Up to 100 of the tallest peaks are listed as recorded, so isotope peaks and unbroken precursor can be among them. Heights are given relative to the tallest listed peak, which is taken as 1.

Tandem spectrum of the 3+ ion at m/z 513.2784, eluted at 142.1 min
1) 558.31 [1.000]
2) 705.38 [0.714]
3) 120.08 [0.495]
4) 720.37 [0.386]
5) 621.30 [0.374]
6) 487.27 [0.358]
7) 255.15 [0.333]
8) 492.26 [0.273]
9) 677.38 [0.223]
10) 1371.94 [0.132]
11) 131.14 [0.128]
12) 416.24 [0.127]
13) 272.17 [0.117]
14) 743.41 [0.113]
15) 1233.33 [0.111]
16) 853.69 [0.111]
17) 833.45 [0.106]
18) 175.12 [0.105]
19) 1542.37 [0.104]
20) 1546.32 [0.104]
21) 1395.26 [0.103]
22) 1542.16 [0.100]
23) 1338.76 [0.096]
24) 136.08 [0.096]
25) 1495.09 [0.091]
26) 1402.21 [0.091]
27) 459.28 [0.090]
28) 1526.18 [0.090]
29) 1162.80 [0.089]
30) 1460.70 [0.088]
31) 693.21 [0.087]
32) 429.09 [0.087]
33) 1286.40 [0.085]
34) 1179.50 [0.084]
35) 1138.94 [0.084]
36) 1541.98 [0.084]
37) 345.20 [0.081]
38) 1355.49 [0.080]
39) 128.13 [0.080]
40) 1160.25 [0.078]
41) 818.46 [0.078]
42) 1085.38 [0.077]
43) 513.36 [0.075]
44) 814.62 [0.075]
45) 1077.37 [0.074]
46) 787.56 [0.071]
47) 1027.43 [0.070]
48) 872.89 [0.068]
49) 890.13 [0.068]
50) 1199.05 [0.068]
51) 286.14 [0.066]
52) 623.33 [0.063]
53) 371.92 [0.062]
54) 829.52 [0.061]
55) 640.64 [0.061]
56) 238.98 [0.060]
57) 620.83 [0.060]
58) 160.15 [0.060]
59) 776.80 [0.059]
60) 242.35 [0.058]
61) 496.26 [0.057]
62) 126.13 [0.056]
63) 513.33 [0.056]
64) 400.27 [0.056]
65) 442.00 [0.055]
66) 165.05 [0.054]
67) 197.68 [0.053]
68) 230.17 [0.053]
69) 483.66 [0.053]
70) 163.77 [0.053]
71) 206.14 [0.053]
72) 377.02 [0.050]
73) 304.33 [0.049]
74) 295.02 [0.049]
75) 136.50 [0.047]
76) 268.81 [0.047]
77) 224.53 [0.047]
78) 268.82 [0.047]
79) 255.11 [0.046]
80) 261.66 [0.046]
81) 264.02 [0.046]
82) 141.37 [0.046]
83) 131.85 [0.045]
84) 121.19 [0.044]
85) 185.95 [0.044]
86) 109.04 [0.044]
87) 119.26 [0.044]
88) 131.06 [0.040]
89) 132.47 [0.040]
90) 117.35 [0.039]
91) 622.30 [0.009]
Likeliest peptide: [+229.1629]-DAAAFIVEGYPR
Estimated confidence: 99%
Modifications: a TMT 6/10/11-plex tag on the N-terminus
Precursor mass error: -0.4 ppm
Matched intensity: 54%
Bond coverage: 10 of 11
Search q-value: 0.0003
From protein: adenylate kinase (MGAL_10B065799, A0A8B6BEU5)
Protein positions: 528-539
Measured neutral mass: 1536.813 Da
Ion assignments:
120.08 immonium F
126.13 tag reporter
128.13 tag reporter
131.14 tag reporter
136.08 immonium Y
175.12 y1
230.17 cleaved tag
255.15 y2-NH3
272.17 y2
286.14 int. VEG
345.20 b1
416.24 b2
459.28 a3
487.27 b3
492.26 y4
558.31 b4
621.30 y5
622.30 y5 isotope
677.38 a5
705.38 b5
720.37 y6
818.46 b6
833.45 y7

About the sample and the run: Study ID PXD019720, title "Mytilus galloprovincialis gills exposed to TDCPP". Sample source (organism): Mytilus galloprovincialis. Experimental condition: run type: fraction series; material: gills; mixed conditions: control, solvent control (acetone) and TDCPP 10 µg/L at 7 and 28 days; extract: high pH reversed-phase peptide fraction; fraction: fraction 4. Protease used: trypsin. The instrument was LTQ Orbitrap Elite.